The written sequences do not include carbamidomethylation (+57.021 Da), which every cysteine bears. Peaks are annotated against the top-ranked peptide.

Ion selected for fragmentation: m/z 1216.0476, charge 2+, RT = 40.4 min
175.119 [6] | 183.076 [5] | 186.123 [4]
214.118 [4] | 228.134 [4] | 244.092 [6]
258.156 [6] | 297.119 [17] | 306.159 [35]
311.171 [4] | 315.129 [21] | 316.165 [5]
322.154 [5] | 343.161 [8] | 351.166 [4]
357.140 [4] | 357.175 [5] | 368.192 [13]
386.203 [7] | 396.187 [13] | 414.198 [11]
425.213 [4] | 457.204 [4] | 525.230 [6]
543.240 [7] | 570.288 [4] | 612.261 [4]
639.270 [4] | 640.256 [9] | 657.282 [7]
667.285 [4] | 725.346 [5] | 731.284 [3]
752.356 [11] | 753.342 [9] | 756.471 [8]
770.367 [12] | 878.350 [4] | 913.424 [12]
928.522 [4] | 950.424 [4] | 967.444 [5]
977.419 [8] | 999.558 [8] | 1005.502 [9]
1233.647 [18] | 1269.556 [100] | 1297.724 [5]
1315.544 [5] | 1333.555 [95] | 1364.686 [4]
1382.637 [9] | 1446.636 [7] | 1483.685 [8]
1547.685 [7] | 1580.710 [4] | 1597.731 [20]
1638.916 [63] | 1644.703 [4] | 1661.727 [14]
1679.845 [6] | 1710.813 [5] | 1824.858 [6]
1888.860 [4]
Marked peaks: 175.12 is y1, 183.08 is b2-H2O, 186.12 is int. NV-CO, 214.12 is int. NV, 228.13 is int. NI, 244.09 is int. EN, 297.12 is b3-H2O, 306.16 is y2, 315.13 is b3, 343.16 is int. NVE, 357.14 is int. PGSD, 357.18 is int. ENI, 386.20 is a4, 396.19 is b4-H2O, 414.20 is b4, 457.20 is int. NVEN, 525.23 is b5-H2O, 543.24 is b5, 639.27 is b6-H2O, 640.26 is b6-NH3, 657.28 is b6, 667.29 is y11++, 731.28 is y5, 752.36 is b7-H2O, 753.34 is b7-NH3, 770.37 is b7, 878.35 is y6, 913.42 is y7-CH4SO, 967.44 is b9-H2O, 977.42 is y7, 1269.56 is y11-CH4SO, 1315.54 is y11-H2O, 1333.56 is y11, 1382.64 is y12-CH4SO, 1446.64 is y12, 1483.69 is y13-CH4SO, 1547.69 is y13, 1597.73 is y14-CH4SO, 1644.70 is y14-NH3, 1661.73 is y14, 1710.81 is y15-CH4SO, 1824.86 is y16-CH4SO, 1888.86 is y16
Potential peptides:
- EANVENINTIPGSDVFYM[+15.9949]DMR (good, 85%)
- EANVENINTIPGSDVFYMDM[+15.9949]R (speculative, 15%)
The site of the modification is ambiguous.
Modifications: oxidation on M18
Molecular formula: C103H159N27O37S2
Theoretical neutral mass: 2430.0832 Da
Explained intensity: 74%
Backbone bonds with an ion: 13 of 20
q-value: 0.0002
Protein match: Succinyl-diaminopimelate desuccinylase (COPRO5265_0246, B5Y767)
Protein positions: 263-283
Protein's organism: Coprothermobacter proteolyticus
Precursor neutral mass: 2430.081 Da
Residues the ladder does not order: E1-N3, P11-D14, Y17-D19

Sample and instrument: Digestion was done with trypsin. The measurements used Q Exactive as the mass spectrometer and HCD for fragmentation.